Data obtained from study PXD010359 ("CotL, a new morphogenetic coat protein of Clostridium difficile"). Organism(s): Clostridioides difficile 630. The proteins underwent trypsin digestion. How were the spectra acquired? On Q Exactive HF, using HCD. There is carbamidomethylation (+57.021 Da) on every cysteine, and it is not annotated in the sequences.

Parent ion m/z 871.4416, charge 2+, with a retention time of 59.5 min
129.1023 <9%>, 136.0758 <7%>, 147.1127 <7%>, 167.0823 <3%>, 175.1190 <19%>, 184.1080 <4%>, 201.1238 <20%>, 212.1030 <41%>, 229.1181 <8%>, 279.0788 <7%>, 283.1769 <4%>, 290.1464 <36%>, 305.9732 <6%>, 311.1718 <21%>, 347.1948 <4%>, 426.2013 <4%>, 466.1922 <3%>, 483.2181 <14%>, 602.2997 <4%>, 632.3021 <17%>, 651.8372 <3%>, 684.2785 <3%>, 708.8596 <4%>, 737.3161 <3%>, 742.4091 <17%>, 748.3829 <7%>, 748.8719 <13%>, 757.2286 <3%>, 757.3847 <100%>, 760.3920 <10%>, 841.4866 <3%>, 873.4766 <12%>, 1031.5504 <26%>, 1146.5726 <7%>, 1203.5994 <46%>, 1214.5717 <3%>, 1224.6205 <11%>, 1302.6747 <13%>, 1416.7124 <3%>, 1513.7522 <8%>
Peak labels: y1 (175.12); y2 (290.15); y5 (632.30); y6 (760.39); y7 (873.48); y9 (1031.55); y10 (1146.57); y11 (1203.60); y11^2 (602.30); y12 (1302.67); y12^2 (651.84); y13 (1416.71); y13^2 (708.86); y14 (1513.75); y14^2 (757.38); b2 (229.12); b12 (1224.62); y14-18^2 (748.38); y14-17^2 (748.87); a2 (201.12); PN-28 internal (184.11); PN internal (212.10); PNV internal (311.17); PNVGD internal (483.22)
Candidates:
1. DIPNVGDSAIKNLDDR (99%)
Mods: none
Elemental formula: C72H120N22O28
Bond coverage: 12 of 15
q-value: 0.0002
From protein: DNA-directed RNA polymerase subunit beta (rpoB, Q18CF1)
Position in protein: 825-840
Stretches of unproven order: D1-I2, S8-A9, L13-D14